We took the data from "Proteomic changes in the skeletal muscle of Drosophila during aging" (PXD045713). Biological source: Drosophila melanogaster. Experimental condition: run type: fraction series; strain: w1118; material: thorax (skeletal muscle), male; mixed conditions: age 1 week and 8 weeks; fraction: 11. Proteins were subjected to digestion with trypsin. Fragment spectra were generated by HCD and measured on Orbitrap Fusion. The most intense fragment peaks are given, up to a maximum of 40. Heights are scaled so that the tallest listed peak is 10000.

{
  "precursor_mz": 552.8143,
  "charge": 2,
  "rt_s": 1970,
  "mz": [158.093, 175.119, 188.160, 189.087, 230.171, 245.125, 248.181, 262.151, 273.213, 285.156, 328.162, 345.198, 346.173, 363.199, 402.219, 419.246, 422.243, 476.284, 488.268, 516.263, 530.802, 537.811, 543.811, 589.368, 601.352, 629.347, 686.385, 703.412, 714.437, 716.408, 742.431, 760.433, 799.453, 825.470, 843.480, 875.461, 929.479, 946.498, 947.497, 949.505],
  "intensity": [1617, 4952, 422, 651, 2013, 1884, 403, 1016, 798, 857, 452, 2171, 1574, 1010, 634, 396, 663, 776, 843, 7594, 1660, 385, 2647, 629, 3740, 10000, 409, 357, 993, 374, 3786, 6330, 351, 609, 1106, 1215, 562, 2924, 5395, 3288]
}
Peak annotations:
175.119,y1
262.151,y2
363.199,y3
476.284,y4
589.368,y5
703.412,y6
760.433,y7
345.198,b1
402.219,b2
516.263,b3
629.347,b4
742.431,b5
843.480,b6
158.093,y1-NH3
245.125,y2-NH3
346.173,y3-NH3
686.385,y6-NH3
825.470,b6-H2O
488.268,a3
601.352,a4
714.437,a5
543.811,p-H2O++
189.087,internal TS
285.156,internal GNL
230.171,cleaved tag
Peptide: (+229.16)-DGNLITSR
Confidence: weak, 50%
Other possibilities: (+229.16)-DGNIITSR - weak, 50%
These differ only by I and L, which have the same mass.
Precursor neutral mass: 1103.614 Da